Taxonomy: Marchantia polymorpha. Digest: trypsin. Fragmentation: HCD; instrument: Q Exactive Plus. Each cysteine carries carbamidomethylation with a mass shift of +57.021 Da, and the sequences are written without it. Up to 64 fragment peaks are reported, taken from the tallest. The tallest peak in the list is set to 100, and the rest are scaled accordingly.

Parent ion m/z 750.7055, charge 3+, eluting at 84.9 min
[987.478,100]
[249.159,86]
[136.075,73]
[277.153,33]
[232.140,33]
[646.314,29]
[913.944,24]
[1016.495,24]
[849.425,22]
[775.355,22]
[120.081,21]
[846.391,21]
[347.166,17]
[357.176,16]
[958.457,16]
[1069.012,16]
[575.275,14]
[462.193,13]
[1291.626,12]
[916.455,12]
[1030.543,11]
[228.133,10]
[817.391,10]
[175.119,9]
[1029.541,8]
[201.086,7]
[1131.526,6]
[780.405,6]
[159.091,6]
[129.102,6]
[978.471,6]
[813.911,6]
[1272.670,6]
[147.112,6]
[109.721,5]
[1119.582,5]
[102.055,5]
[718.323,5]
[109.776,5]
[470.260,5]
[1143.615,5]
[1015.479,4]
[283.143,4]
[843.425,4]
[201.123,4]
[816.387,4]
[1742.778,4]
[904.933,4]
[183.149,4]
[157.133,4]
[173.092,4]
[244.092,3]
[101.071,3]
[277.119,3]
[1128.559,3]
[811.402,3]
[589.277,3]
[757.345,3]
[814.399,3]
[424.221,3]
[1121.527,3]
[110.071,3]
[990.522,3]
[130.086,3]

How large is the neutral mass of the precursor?
M = (m/z − 1.00728) × 3 = 2249.095 Da.

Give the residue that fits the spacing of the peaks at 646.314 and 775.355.
The interval measures 129.041 and matches glutamate (E), residue mass 129.043.

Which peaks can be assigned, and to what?
y1 175.119
y2 232.140
y3 347.166
y4 462.193
y5 575.275
y6 646.314
y7 775.355
y8 846.391
y10 1016.495
y11 1131.526
y15^2+ 813.911
y16^2+ 849.425
y17^2+ 913.944
y18^2+ 987.478
y19^2+ 1069.012
b2 277.153
b3 424.221
b6 780.405
b9 1119.582
b11 1291.626
y7-H2O 757.345
y17-H2O^2+ 904.933
y18-H2O^2+ 978.471
a2 249.159
int EA-CO 173.092
int EA 201.086
int FE 277.119
int DGLA 357.176
Imm-E 102.055
Imm-F 120.081
Imm-Y 136.075

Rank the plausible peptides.
LYFEARPLEDGLAEAIDDGR
Assignment confidence: 0.99